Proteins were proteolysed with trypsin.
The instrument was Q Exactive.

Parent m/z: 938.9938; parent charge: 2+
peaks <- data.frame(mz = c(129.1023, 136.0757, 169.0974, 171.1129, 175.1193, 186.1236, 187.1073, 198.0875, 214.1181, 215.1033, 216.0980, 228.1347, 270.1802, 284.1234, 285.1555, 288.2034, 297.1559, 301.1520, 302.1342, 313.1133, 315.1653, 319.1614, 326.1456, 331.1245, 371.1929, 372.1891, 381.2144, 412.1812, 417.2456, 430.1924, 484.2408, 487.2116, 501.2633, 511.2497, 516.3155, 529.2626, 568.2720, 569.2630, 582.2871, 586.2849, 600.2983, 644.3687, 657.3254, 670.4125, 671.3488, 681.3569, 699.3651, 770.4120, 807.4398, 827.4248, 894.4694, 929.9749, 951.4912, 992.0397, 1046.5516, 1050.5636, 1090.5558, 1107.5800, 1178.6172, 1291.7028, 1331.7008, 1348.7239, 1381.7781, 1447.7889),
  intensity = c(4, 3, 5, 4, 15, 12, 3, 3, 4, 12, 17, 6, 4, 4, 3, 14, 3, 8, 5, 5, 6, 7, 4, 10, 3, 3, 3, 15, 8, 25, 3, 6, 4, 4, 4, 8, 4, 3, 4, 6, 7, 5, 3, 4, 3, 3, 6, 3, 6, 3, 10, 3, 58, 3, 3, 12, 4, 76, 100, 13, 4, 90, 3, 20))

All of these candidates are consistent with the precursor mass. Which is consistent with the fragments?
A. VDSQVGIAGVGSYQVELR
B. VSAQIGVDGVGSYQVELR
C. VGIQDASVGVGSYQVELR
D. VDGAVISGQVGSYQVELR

A fits best.

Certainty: 0.99
Annotation: [(136.0757, "imm(Y)"), (171.1129, "int GI"), (175.1193, "y1"), (187.1073, "a2"), (198.0875, "int SQ-H2O"), (214.1181, "int GVG"), (215.1033, "b2"), (216.0980, "int SQ"), (228.1347, "int QV"), (270.1802, "int VGI"), (284.1234, "b3-H2O"), (285.1555, "int QVG"), (288.2034, "y2"), (297.1559, "int SQV-H2O"), (301.1520, "int GVGS"), (302.1342, "b3"), (313.1133, "int DSQ-H2O"), (315.1653, "int SQV"), (331.1245, "int DSQ"), (372.1891, "int SQVG"), (412.1812, "b4-H2O"), (417.2456, "y3"), (430.1924, "b4"), (511.2497, "b5-H2O"), (516.3155, "y4"), (529.2626, "b5"), (568.2720, "b6-H2O"), (569.2630, "b6-NH3"), (586.2849, "b6"), (644.3687, "y5"), (681.3569, "b7-H2O"), (699.3651, "b7"), (770.4120, "b8"), (807.4398, "y6"), (827.4248, "b9"), (894.4694, "y7"), (951.4912, "y8"), (1050.5636, "y9"), (1090.5558, "y10-NH3"), (1107.5800, "y10"), (1178.6172, "y11"), (1291.7028, "y12"), (1331.7008, "y13-NH3"), (1348.7239, "y13"), (1447.7889, "y14")]